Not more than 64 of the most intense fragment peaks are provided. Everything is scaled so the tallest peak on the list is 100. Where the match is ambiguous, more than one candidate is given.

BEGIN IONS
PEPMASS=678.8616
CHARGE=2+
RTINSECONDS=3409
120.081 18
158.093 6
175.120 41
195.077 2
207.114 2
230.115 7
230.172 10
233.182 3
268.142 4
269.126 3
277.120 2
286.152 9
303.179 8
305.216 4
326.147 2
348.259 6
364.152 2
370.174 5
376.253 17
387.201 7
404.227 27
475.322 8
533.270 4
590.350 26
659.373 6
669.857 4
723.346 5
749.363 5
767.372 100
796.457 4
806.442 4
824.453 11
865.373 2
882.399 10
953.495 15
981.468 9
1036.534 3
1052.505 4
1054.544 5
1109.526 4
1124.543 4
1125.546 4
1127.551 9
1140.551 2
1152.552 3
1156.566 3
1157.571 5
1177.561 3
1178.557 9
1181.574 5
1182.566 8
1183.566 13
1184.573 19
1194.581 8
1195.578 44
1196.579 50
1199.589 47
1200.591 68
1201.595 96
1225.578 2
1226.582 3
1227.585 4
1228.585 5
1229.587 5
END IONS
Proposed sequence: [TMTpro]-AVDSFETQR - near certain, 99%
PTMs: a TMTpro tag on the N-terminus
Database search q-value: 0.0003
Protein match: Tyrosine-protein phosphatase non-receptor type 9 (Ptpn9, O35239)
Species: Mus musculus
Assignments: y1 175.120, y2 303.179, y3 404.227, y4 533.270, y6 767.372, y7 882.399, y8 981.468, b1 376.253, b2 475.322, b3 590.350, b5 824.453, b6 953.495, b7 1054.544, y1-NH3 158.093, y2-NH3 286.152, y3-NH3 387.201, y6-H2O 749.363, y7-NH3 865.373, b4-H2O 659.373, b5-H2O 806.442, b7-H2O 1036.534, a1 348.259, a5 796.457, parent-H2O++ 669.857, internal TQ 230.115, internal FE 277.120, internal SFE 364.152, imm F 120.081, cleaved tag 305.216

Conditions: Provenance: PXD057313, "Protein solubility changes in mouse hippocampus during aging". The analysed material came from Mus musculus. Sample details: run type: fraction series; material: hippocampus; fraction: 27. Proteolysis was carried out with trypsin. Fragment spectra were generated by HCD and measured on Orbitrap Exploris 480.